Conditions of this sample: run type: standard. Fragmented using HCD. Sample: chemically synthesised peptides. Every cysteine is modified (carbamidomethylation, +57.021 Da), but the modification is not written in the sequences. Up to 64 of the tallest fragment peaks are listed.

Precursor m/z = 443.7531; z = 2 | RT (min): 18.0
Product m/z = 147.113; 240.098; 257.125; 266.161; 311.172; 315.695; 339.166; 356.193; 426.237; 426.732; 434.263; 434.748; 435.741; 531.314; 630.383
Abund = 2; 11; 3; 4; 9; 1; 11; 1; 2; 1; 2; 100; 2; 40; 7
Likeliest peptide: QQVPSSIK
Match probability: 98%
Also possible: none in contention
Intensity explained: 93%
Bonds covered: 4 of 7
Neutral mass: 885.492 Da
Identified fragments:
  147.113 y1
  434.263 y4
  531.314 y5
  266.161 y5²⁺
  630.383 y6
  315.695 y6²⁺
  257.125 b2
  356.193 b3
  240.098 b2-NH3
  339.166 b3-NH3
  434.748 precursor-H2O²⁺